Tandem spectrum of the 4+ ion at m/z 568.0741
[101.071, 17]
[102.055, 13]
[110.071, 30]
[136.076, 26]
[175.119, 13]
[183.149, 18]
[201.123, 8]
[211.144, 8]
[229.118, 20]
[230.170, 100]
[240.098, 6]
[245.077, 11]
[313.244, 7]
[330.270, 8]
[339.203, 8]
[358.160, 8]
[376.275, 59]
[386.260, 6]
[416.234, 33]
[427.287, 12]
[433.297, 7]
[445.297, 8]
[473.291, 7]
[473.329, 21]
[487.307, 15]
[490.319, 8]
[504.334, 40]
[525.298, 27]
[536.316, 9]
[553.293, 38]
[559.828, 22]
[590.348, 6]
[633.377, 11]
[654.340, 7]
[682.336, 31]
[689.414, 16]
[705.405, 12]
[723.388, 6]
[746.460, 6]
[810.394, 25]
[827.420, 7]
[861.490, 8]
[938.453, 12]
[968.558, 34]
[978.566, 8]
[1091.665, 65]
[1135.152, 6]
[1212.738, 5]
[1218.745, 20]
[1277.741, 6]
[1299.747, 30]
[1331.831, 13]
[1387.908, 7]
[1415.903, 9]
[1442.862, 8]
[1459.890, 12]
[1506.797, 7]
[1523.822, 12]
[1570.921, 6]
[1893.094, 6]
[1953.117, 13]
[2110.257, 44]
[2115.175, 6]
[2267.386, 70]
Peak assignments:
| m/z | ion |
|---|---|
| 101.071 | immonium Q |
| 102.055 | immonium E |
| 110.071 | immonium H |
| 230.170 | cleaved tag |
| 358.160 | int(DLE) |
| 376.275 | y1 |
| 416.234 | b2 |
| 504.334 | y2 |
| 525.298 | a3 |
| 553.293 | b3 |
| 633.377 | y3 |
| 654.340 | a4 |
| 682.336 | b4 |
| 746.460 | y4 |
| 810.394 | b5 |
| 861.490 | y5 |
| 938.453 | b6 |
| 1218.745 | y6 |
| 1331.831 | y7 |
| 1442.862 | y8-NH3 |
| 1459.890 | y8 |
| 1506.797 | b9-NH3 |
| 1523.822 | b9 |
| 1570.921 | y9-NH3 |
Best match: [+229.1629]-ADHEQQIK[+229.1629]DLEQK[+229.1629]
ID confidence: very high, 99%
Mods: a TMT 6/10/11-plex tag on the N-terminus, a TMT 6/10/11-plex tag on K8 and a TMT 6/10/11-plex tag on K13
Formula: C90[13C]12H168N23[15N]3O31
Monoisotopic mass: 2268.2682 Da
Error: -0.4 ppm
Protein: Mitotic spindle assembly checkpoint protein MAD1 (MAD1L1, Q9Y6D9)
Residues: 219-231
Protein's organism: Homo sapiens
Observed mass: 2268.267 Da
Order not shown by the fragments: A1-D2

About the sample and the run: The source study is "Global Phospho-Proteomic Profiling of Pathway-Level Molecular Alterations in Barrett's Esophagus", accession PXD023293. The biological material was derived from Homo sapiens. Digested with trypsin. Instrument: Q Exactive HF-X. Peaks come from MaxQuant's processed lists, in which most multiply charged fragments are given as 1+.